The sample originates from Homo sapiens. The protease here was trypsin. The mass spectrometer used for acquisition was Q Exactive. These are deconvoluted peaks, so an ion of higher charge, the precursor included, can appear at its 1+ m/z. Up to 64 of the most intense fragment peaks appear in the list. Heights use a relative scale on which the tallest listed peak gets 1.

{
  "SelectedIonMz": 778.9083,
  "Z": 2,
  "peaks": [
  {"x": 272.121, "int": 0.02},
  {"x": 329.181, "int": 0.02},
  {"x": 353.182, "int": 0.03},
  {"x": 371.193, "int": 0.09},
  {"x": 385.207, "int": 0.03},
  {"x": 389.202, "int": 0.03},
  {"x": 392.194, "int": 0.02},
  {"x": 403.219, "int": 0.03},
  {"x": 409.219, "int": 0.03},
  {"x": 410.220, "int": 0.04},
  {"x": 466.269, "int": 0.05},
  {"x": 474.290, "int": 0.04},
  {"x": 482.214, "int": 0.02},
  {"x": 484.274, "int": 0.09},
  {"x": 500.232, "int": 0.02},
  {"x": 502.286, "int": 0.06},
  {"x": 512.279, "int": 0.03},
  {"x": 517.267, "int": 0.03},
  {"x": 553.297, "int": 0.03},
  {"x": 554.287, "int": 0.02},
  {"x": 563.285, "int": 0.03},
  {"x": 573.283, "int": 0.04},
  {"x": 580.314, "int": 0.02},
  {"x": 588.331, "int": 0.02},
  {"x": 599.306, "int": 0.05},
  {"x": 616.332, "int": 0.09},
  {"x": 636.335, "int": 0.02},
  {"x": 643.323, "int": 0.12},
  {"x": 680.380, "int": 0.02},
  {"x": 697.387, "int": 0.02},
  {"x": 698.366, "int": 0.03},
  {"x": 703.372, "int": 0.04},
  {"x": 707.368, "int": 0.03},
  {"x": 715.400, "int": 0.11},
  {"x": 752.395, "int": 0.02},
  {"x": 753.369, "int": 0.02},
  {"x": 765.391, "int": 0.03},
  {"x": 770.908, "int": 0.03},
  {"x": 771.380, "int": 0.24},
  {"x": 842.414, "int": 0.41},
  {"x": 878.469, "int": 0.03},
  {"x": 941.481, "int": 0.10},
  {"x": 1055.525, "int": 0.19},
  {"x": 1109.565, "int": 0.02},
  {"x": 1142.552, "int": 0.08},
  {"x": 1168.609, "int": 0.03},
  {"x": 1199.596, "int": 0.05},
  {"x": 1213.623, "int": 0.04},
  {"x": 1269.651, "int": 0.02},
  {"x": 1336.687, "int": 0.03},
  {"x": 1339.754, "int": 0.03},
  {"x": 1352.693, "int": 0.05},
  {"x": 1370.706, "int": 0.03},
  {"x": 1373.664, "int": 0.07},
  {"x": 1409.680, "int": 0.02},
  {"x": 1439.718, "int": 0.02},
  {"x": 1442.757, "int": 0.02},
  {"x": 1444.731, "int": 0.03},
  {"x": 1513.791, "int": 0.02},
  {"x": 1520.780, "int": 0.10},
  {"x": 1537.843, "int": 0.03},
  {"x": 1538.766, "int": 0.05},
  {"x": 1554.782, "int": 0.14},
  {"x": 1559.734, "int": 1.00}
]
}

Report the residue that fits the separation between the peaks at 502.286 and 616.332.
The distance between the peaks is 114.046, which fits the residue mass of asparagine (N), 114.043.

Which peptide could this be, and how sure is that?
VSTTLNVAQAYYAR
Match confidence: 0.99

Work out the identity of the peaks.
329.181,internal TLN
371.193,b4-H2O
389.202,b4
392.194,y3-NH3
403.219,internal STTL
409.219,y3
474.290,a5
484.274,b5-H2O
502.286,b5
588.331,a6
599.306,b6-NH3
616.332,b6
643.323,y5
697.387,b7-H2O
698.366,b7-NH3
715.400,b7
771.380,y6
842.414,y7
941.481,y8
1055.525,y9
1168.609,y10
1269.651,y11
1352.693,y12-H2O
1370.706,y12
1439.718,y13-H2O

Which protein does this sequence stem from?
Unconventional myosin-Ib (MYO1B, O43795), residues 336 to 349.

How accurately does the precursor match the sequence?
Using the theoretical m/z of 778.9070, one obtains an error of +1.7 ppm.